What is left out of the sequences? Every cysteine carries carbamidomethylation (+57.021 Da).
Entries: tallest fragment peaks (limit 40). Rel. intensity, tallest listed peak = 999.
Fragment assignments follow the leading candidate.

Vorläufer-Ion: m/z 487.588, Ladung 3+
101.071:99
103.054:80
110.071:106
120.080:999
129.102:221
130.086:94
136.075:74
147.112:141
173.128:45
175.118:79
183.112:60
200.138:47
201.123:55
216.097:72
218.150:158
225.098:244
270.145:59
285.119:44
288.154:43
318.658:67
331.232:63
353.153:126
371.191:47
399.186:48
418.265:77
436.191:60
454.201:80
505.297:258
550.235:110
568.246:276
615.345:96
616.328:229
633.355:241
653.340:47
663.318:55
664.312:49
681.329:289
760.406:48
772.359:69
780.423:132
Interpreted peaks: {"y1 +K": 147.112, "y2 +A": 218.150, "y3 +L": 331.232, "y4 +S": 418.265, "y5 +S": 505.297, "y6 +Q": 633.355, "y7 +F": 780.423, "b2 +SH": 225.098, "b3 +Q": 353.153, "b4 +T": 454.201, "b5 +N": 568.246, "b6 +L": 681.329, "y1-H2O": 129.102, "y1-NH3": 130.086, "y2-H2O": 200.138, "y2-NH3": 201.123, "y6-H2O": 615.345, "y6-NH3": 616.328, "b4-H2O": 436.191, "b5-H2O": 550.235, "b6-H2O": 663.318, "internal TN": 216.097, "internal SSL-H2O": 270.145, "internal SSL": 288.154, "Imm-Q": 101.071, "Imm-H": 110.071, "Imm-F": 120.080}
Proposed sequence: SHQTNLFQSSLAK (firm, 99%)
Explained intensity: 85%; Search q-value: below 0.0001; Species: Mytilus edulis; Precursor neutral mass: 1459.742 Da; Stretches of unproven order: S1-H2

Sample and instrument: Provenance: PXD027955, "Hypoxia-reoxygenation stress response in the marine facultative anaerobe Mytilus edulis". The biological material was derived from Mytilus edulis. Conditions of this sample: material: digestive gland mitochondria; extract: phosphoprotein enrichment; treatment: normoxic control. Digestion: trypsin. Run on Q Exactive.